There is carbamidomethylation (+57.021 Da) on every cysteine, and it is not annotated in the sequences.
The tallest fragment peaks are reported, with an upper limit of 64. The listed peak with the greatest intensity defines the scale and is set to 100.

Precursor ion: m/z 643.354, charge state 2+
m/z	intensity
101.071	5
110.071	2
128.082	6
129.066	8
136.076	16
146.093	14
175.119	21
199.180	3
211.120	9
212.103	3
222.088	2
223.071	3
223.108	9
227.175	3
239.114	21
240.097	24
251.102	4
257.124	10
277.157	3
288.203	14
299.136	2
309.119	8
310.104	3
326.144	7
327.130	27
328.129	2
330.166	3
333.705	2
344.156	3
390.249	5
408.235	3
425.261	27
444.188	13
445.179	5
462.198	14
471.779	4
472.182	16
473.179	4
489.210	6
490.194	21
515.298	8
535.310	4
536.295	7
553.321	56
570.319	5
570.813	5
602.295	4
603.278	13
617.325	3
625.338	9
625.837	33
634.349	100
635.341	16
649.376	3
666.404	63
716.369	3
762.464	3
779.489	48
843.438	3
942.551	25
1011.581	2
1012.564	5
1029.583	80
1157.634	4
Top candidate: QQSYLIQHLR
Probability correct: 99%
Not ruled out: -
Elemental formula: C57H92N18O16
Explained intensity: 79%
Bond coverage: 9 of 9
Precursor neutral mass: 1284.693 Da
Labelled peaks:
a1 101.07
imm. H 110.07
imm. Y 136.08
y1 175.12
LI-CO internal 199.18
SY-CO internal 223.11
LI internal 227.18
b2-H2O 239.11
b2-NH3 240.10
SY internal 251.10
b2 257.12
YL internal 277.16
y2 288.20
b3-H2O 326.14
b3-NH3 327.13
y5(2+) 333.71
b3 344.16
y6(2+) 390.25
y3-NH3 408.24
y3 425.26
y7(2+) 471.78
b4-H2O 489.21
b4-NH3 490.19
y8(2+) 515.30
y4-H2O 535.31
y4-NH3 536.30
y4 553.32
y9-H2O(2+) 570.32
y9-NH3(2+) 570.81
b5-H2O 602.30
b5-NH3 603.28
precursor-H2O(2+) 634.35
y5-NH3 649.38
y5 666.40
y6-NH3 762.46
y6 779.49
b7-H2O 843.44
y7 942.55
y8-H2O 1011.58
y8-NH3 1012.56
y8 1029.58
y9 1157.63

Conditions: Sample details: run type: standard. The peptide ions were fragmented by HCD. Source: synthetic peptides.